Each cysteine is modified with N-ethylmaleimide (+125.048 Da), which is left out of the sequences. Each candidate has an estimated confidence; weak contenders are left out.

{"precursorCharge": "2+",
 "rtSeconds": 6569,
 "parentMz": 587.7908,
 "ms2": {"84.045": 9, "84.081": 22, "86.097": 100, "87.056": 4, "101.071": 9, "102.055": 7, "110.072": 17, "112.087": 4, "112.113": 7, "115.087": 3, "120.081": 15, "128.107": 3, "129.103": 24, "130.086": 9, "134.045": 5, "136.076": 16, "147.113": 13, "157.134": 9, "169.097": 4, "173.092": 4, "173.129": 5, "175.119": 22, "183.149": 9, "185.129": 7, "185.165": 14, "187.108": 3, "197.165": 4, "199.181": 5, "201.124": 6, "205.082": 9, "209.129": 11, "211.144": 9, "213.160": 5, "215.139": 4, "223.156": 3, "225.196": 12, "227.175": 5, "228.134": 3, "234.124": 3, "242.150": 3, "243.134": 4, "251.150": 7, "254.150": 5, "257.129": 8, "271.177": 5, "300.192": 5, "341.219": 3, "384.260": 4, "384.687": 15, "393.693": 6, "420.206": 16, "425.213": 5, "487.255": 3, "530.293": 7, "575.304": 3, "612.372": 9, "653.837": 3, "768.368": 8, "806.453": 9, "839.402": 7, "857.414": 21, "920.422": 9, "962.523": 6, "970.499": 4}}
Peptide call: HSSLPYTAIAD
ID confidence: very strong
Mods: none | Chemical formula: C52H79N13O18 | Mass error: +0.4 ppm | Matched intensity: 38% | Backbone bonds with an ion: 5 of 10 | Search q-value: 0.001
Fragment ions: 86.097 [imm. L/I], 857.414 [b(8)], 110.072 [imm. H], 420.206 [b(8)-H2O 2+], 136.076 [imm. Y], 384.687 [b(7)-H2O 2+], 205.082 [y(2)], 768.368 [b(7)-H2O], 839.402 [b(8)-H2O], 393.693 [b(7) 2+], 425.213 [b(4)], 134.045 [y(1)], 970.499 [b(9)]

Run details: Origin (species): Drosophila melanogaster. Recorded for this sample: strain: S2R+; material: cells; genotype: control knockdown (lacZ dsRNA). Digested with trypsin. For these measurements the instrument was Q Exactive Plus and fragmentation was done by HCD.